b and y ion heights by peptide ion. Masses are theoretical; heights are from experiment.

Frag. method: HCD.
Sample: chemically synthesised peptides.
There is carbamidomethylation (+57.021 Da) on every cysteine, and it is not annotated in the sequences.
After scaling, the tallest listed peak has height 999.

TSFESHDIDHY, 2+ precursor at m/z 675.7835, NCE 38
182.0812: 220 (y1)
189.0870: 549 (b2)
319.1401: 999 (y2)
400.1721: 200 (y6²⁺)
434.1670: 430 (y3)
443.6881: 160 (y7²⁺)
459.2036: 10 (b8²⁺)
465.1980: 60 (b4)
508.2094: 70 (y8²⁺)
516.7171: 10 (b9²⁺)
547.2511: 270 (y4)
552.2300: 40 (b5)
581.7437: 90 (y9²⁺)
585.2465: 30 (b10²⁺)
625.2596: 50 (y10²⁺)
662.2780: 460 (y5)
689.2889: 160 (b6)
799.3369: 280 (y6)
804.3159: 220 (b7)
886.3690: 330 (y7)
917.4000: 50 (b8)
1015.4116: 160 (y8)
1032.4269: 180 (b9)
1162.4800: 80 (y9)
1249.5120: 30 (y10)

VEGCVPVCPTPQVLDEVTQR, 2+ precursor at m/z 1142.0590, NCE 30
175.1190: 70 (y1)
229.1183: 180 (b2)
286.1397: 110 (b3)
404.2252: 130 (y3)
446.1704: 470 (b4)
503.2936: 100 (y4)
545.2388: 180 (b5)
592.8171: 100 (y10²⁺)
632.3362: 260 (y5)
642.2916: 70 (b6)
741.3600: 40 (b7)
747.3632: 120 (y6)
771.8827: 370 (y13²⁺)
860.4472: 150 (y7)
869.9432: 569 (y15²⁺)
919.4775: 130 (y16²⁺)
959.5156: 110 (y8)
1184.6270: 619 (y10)
1285.6747: 70 (y11)
1382.7274: 999 (y12)
1542.7581: 320 (y13)
1641.8265: 40 (y14)
1738.8793: 689 (y15)

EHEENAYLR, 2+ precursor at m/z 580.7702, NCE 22
175.1190: 120 (y1)
267.1088: 699 (b2)
288.2030: 100 (y2)
396.1514: 210 (b3)
451.2664: 140 (y3)
516.2489: 450 (y8²⁺)
522.3035: 120 (y4)
525.1940: 70 (b4)
636.3464: 200 (y5)
639.2369: 20 (b5)
710.2740: 40 (b6)
765.3890: 330 (y6)
873.3373: 20 (b7)
894.4316: 999 (y7)
986.4214: 30 (b8)

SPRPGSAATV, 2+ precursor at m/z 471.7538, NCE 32
118.0863: 250 (y1)
185.0921: 10 (b2)
219.1339: 569 (y2)
290.1711: 10 (y3)
291.6534: 20 (b6²⁺)
327.1719: 120 (b7²⁺)
341.1932: 130 (b3)
362.6905: 150 (b8²⁺)
413.2143: 150 (b9²⁺)
495.2674: 30 (b5)
582.2994: 120 (b6)
602.3144: 10 (y7)
653.3365: 619 (b7)
724.3737: 999 (b8)
758.4155: 10 (y8)
825.4213: 240 (b9)

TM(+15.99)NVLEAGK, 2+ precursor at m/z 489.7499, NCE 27
147.1128: 40 (y1)
204.1343: 130 (y2)
249.0903: 270 (b2)
275.1714: 230 (y3)
363.1333: 100 (b3)
404.2140: 150 (y4)
439.2260: 140 (y8²⁺)
462.2017: 130 (b4)
517.2980: 400 (y5)
575.2858: 20 (b5)
616.3665: 150 (y6)
704.3284: 20 (b6)
730.4094: 999 (y7)
877.4448: 80 (y8)

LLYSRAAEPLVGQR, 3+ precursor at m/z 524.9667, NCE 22
227.1754: 170 (b2)
335.2057: 300 (y6²⁺)
360.1990: 90 (y3)
388.2267: 10 (b7²⁺)
452.7480: 60 (b8²⁺)
459.2674: 120 (y4)
501.2744: 70 (b9²⁺)
557.8164: 30 (b10²⁺)
572.3515: 30 (y5)
592.3307: 80 (y11²⁺)
607.3506: 20 (b11²⁺)
669.4042: 150 (y6)
673.8624: 999 (y12²⁺)
730.4044: 120 (y13²⁺)
775.4461: 10 (b7)
904.4887: 130 (b8)
1114.6255: 20 (b10)

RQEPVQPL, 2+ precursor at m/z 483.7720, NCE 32
132.1019: 50 (y1)
229.1547: 999 (y2)
256.1348: 30 (b4²⁺)
285.1670: 20 (b2)
305.6690: 20 (b5²⁺)
414.2096: 220 (b3)
511.2623: 100 (b4)
610.3307: 380 (b5)
738.3893: 839 (b6)

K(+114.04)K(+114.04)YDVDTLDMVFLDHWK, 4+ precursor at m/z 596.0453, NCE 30
147.1128: 100 (y1)
235.6292: 30 (y3²⁺)
324.6768: 30 (b3²⁺)
333.1921: 190 (y2)
349.6847: 60 (y5²⁺)
382.1903: 140 (b4²⁺)
423.2189: 190 (y6²⁺)
431.7245: 80 (b5²⁺)
468.9042: 30 (y11³⁺)
470.2510: 220 (y3)
472.7531: 100 (y7²⁺)
485.2831: 160 (b2)
489.2380: 90 (b6²⁺)
538.2733: 120 (y8²⁺)
539.7618: 130 (b7²⁺)
540.2693: 60 (y13³⁺)
585.2780: 310 (y4)
595.7868: 330 (y9²⁺)
648.3464: 130 (b3)
652.3288: 390 (y10²⁺)
653.8173: 230 (b9²⁺)
698.3621: 430 (y5)
702.8527: 260 (y11²⁺)
719.3376: 80 (b10²⁺)
760.3661: 609 (y12²⁺)
763.3734: 400 (b4)
809.9003: 110 (y13²⁺)
845.4304: 999 (y6)
862.4418: 130 (b5)
867.4138: 70 (y14²⁺)
944.4988: 380 (y7)
977.4687: 70 (b6)
1075.5393: 150 (y8)
1190.5663: 210 (y9)
1303.6504: 40 (y10)
1306.6273: 30 (b9)

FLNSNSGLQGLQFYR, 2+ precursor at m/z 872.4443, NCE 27
175.1190: 238 (y1)
261.1598: 352 (b2)
338.1823: 295 (y2)
375.2027: 238 (b3)
462.2347: 114 (b4)
485.2507: 465 (y3)
576.2776: 68 (b5)
584.8091: 11 (y10²⁺)
613.3093: 534 (y4)
641.8306: 34 (y11²⁺)
663.3097: 91 (b6)
720.3311: 34 (b7)
726.3933: 159 (y5)
742.3680: 159 (y13²⁺)
783.4148: 999 (y6)
798.9101: 45 (y14²⁺)
833.4152: 68 (b8)
911.4734: 806 (y7)
961.4738: 68 (b9)
1018.4952: 34 (b10)
1024.5575: 204 (y8)
1081.5789: 647 (y9)
1131.5793: 34 (b11)
1168.6110: 601 (y10)
1259.6378: 45 (b12)
1282.6538: 295 (y11)
1369.6859: 352 (y12)
1483.7288: 284 (y13)

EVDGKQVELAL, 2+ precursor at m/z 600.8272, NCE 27
132.1019: 614 (y1)
203.1390: 999 (y2)
229.1183: 313 (b2)
316.2231: 120 (y3)
443.2193: 313 (b8²⁺)
445.2657: 48 (y4)
499.7613: 385 (b9²⁺)
529.2617: 36 (b5)
535.2798: 205 (b10²⁺)
657.3203: 217 (b6)
756.3887: 156 (b7)
857.5091: 96 (y8)
885.4312: 855 (b8)
972.5360: 457 (y9)
998.5153: 602 (b9)
1069.5524: 337 (b10)

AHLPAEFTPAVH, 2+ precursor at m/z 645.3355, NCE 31
156.0768: 260 (y1)
209.1033: 999 (b2)
255.1452: 50 (y2)
322.1874: 919 (b3)
423.2350: 330 (y4)
484.7455: 50 (y9²⁺)
524.2827: 50 (y5)
541.2875: 40 (y10²⁺)
609.8170: 10 (y11²⁺)
619.3198: 20 (b6)
671.3511: 30 (y6)
766.3882: 20 (b7)
800.3937: 20 (y7)
867.4359: 20 (b8)
871.4308: 30 (y8)
968.4836: 480 (y9)
1035.5258: 20 (b10)
1081.5676: 80 (y10)
1134.5942: 30 (b11)

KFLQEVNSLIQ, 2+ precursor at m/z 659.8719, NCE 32
147.0764: 999 (y1)
260.1605: 380 (y2)
389.2547: 40 (b3)
473.7533: 110 (b8²⁺)
517.3133: 40 (b4)
646.3559: 90 (b5)
745.4243: 130 (b6)
859.4672: 110 (b7)
930.4891: 30 (y8)
946.4993: 400 (b8)
1059.5834: 490 (b9)
1172.6674: 130 (b10)

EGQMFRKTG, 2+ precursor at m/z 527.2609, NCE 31
177.0870: 330 (y2)
187.0713: 60 (b2)
304.6794: 30 (y5²⁺)
305.1819: 150 (y3)
315.1299: 420 (b3)
370.1996: 100 (y6²⁺)
434.2289: 270 (y7²⁺)
439.2211: 60 (b7²⁺)
461.2831: 340 (y4)
462.7396: 909 (y8²⁺)
489.7449: 559 (b8²⁺)
608.3515: 859 (y5)
739.3920: 999 (y6)
749.3399: 130 (b6)
867.4506: 140 (y7)
877.4349: 200 (b7)
924.4720: 120 (y8)